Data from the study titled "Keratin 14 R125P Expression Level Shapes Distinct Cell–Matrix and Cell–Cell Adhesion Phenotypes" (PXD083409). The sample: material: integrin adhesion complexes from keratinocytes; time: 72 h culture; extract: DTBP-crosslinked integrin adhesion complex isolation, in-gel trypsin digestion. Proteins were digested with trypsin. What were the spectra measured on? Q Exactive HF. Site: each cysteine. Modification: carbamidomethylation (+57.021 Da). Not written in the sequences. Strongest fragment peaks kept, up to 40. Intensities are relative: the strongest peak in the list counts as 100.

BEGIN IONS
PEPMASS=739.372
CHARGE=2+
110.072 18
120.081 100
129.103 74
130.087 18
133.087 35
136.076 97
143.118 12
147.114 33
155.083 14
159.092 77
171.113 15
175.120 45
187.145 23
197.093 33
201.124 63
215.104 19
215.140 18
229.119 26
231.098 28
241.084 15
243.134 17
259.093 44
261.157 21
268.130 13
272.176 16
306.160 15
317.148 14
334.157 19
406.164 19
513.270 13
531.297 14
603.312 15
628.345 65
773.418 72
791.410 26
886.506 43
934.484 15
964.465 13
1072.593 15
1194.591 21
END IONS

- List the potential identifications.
  EEFWLGLDNLNK
Reliability: near certain, 99%

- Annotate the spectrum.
  120.081 imm(F)
129.103 y1-H2O
130.087 y1-NH3
147.114 y1
159.092 imm(W)
231.098 a2
241.084 b2-H2O
259.093 b2
261.157 y2
406.164 b3
603.312 y5
773.418 y7
886.506 y8
1072.593 y9

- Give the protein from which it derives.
  Tenascin (TNC, P24821), residues 2052 to 2063.

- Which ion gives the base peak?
  For m/z 120.081, the assignment is imm(F): the immonium ion of phenylalanine.

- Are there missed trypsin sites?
  Zero.